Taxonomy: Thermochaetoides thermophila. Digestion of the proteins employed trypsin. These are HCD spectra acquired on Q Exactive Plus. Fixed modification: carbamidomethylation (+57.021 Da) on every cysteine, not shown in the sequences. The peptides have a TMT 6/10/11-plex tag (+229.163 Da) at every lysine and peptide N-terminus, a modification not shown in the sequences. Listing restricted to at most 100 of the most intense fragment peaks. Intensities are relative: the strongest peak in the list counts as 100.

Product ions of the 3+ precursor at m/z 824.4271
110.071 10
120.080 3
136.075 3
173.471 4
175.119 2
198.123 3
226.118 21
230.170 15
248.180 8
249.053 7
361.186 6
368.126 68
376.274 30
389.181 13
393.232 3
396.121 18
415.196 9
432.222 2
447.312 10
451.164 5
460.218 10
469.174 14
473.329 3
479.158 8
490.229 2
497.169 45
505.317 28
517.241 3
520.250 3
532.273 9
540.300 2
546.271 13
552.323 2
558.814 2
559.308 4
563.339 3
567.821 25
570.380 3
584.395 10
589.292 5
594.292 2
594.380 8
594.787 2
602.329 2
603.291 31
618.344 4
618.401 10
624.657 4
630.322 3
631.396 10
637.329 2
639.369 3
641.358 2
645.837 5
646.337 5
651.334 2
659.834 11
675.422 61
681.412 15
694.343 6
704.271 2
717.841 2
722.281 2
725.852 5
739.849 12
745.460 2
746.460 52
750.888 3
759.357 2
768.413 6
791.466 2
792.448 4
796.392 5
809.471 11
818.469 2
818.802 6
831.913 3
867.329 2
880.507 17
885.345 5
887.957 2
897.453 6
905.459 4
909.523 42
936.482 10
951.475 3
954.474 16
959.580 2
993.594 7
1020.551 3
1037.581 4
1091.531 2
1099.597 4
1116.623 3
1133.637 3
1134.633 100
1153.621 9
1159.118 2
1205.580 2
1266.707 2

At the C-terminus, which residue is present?
Lysine, K.

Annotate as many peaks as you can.
| m/z | ion |
|---|---|
| 376.274 | y1 +K |
| 447.312 | y2 +A |
| 594.380 | y3 +F |
| 681.412 | y4 +S |
| 809.471 | y5 +Q |
| 880.507 | y6 +A |
| 993.594 | y7 +L |
| 1153.621 | y8 +C |
| 1266.707 | y9 +I |
| 393.232 | b1 +Y |
| 540.300 | b2 +F |
| 639.369 | b3 +V |
| 768.413 | b4 +E |
| 897.453 | b5 +Q(+0.98) |
| 954.474 | b6 +G |
| 1091.531 | b7 +H |
| 546.271 | b7++ |
| 1205.580 | b8 +N |
| 603.291 | b8++ |
| 659.834 | b9++ +I |
| 739.849 | b10++ +C |
| 796.392 | b11++ +L |
| 831.913 | b12++ +A |
| 791.466 | y5-H2O |
| 792.448 | y5-NH3 |
| 750.888 | y11-NH3++ |
| 594.292 | b8-H2O++ |
| 110.071 | imm(H) |
| 120.080 | imm(F) |
| 136.075 | imm(Y) |
| 230.170 | tag ion |

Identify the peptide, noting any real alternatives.
1. YFVEQ(+0.98)GHNICLAQSFAK - 99%

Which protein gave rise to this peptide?
Aspartate aminotransferase (CTHT_0000600, G0RYU4, Chaetomium thermophilum), residues 254 to 270.

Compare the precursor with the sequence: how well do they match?
That is an error of -5.1 ppm, since the calculated m/z is 824.4313.

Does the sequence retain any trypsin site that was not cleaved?
Zero missed sites.